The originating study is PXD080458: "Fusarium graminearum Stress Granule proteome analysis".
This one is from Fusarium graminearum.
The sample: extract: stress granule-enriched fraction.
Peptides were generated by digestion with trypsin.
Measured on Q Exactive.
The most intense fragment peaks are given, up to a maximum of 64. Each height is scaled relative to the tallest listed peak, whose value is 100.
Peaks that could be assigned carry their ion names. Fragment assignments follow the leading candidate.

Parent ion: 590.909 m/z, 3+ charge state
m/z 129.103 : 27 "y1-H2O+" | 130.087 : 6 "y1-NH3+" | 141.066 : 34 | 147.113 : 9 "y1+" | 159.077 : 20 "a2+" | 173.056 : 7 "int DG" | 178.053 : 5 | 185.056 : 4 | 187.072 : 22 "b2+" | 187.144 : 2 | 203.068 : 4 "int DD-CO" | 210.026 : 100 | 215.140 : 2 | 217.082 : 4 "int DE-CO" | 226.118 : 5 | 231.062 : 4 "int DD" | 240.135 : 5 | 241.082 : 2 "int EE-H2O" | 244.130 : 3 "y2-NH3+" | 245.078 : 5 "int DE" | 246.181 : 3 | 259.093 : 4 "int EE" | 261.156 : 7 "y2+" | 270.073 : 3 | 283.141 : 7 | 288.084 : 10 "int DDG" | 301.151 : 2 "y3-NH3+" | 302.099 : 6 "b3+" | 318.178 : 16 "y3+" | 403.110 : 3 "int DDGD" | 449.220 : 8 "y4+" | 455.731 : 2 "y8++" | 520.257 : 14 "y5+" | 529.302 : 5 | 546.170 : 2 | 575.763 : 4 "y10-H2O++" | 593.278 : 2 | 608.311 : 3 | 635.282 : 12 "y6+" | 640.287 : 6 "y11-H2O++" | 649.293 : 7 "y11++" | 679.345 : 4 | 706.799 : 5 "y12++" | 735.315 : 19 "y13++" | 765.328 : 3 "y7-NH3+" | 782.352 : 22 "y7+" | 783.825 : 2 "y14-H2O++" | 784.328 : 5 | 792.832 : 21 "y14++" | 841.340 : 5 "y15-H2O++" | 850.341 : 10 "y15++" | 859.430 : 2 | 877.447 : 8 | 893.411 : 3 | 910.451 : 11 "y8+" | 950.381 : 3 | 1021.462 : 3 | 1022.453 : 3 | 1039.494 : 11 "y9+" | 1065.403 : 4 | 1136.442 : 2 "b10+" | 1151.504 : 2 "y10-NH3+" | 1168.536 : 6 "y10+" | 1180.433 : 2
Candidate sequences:
* ADDGDEEEKFDAMGNK (0.99)
Modified residues: none; Protein: Elongation factor 3 (FUG_LOCUS416569, A0A2H3GMK4); Residues: 1001-1016; Species: Gibberella zeae; Measured neutral mass: 1769.705 Da; Residues the ladder does not order: none